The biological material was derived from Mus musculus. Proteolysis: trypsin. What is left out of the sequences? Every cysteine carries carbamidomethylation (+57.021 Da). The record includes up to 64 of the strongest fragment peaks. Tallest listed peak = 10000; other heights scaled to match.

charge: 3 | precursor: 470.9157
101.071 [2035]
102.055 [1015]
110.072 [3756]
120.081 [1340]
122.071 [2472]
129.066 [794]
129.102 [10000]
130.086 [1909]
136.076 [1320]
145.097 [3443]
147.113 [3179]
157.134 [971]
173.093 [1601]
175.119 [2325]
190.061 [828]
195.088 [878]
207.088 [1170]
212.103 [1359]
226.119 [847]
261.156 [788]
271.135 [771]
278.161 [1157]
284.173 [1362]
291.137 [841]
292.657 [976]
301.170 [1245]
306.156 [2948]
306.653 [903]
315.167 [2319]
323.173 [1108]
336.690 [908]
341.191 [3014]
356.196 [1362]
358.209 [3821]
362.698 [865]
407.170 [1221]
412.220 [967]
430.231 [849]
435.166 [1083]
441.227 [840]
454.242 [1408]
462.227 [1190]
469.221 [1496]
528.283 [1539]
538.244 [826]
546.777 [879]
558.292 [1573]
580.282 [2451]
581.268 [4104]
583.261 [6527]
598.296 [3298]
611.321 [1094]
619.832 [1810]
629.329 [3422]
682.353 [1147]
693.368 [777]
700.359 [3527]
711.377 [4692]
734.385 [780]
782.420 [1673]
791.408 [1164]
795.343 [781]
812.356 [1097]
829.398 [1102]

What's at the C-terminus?
It is lysine (K).

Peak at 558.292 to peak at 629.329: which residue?
The spacing of 71.037 matches alanine (A), whose residue mass is 71.037.

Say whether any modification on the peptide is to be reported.
No.

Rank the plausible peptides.
- TAKEQAALQEGHK, very strong

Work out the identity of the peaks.
101.07: immonium Q
102.06: immonium E
110.07: immonium H
129.10: y1-H2O
130.09: y1-NH3
145.10: a2
147.11: y1
173.09: b2
195.09: GH internal
271.14: b5-NH3^2
284.17: y2
291.14: y5-NH3^2
306.16: b6-H2O^2
306.65: b6-NH3^2
315.17: b6^2
341.19: y3
356.20: y6^2
412.22: b4-H2O
430.23: b4
546.78: y10-H2O^2
558.29: b5
580.28: y5-H2O
581.27: y5-NH3
598.30: y5
611.32: b6-H2O
619.83: y11^2
629.33: b6
682.35: b7-H2O
693.37: y6-H2O
700.36: b7
711.38: y6
782.42: y7

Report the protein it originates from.
Large neutral amino acids transporter small subunit 4 (Slc43a2, Q8CGA3), residues 281 to 293.

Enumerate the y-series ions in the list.
y1, y2, y3, y5, y6, y7 and y11.